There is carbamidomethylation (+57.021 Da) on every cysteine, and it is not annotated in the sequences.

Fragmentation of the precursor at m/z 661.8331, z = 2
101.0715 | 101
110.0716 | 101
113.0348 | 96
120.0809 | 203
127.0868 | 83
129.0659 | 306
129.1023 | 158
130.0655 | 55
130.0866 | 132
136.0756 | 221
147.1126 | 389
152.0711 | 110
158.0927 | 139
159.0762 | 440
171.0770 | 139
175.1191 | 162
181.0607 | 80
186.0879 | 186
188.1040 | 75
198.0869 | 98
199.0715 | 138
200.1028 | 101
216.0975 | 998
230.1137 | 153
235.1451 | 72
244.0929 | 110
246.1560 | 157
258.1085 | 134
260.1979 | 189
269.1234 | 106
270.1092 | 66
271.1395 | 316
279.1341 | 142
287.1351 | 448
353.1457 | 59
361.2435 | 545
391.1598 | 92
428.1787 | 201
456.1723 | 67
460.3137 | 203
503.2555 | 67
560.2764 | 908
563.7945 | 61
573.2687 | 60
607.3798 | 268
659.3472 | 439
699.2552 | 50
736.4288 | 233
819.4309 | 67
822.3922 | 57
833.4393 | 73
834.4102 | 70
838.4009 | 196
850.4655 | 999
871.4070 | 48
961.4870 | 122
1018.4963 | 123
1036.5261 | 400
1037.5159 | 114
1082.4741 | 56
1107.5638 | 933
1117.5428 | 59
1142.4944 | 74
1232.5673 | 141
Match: unidentified
Precursor neutral mass: 1321.652 Da

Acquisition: The sample was obtained from Pseudomonas aeruginosa BWHPSA046. Proteolytic enzyme: trypsin. MS/MS acquired on Q Exactive Plus. These are deconvoluted peaks, so an ion of higher charge, the precursor included, can appear at its 1+ m/z.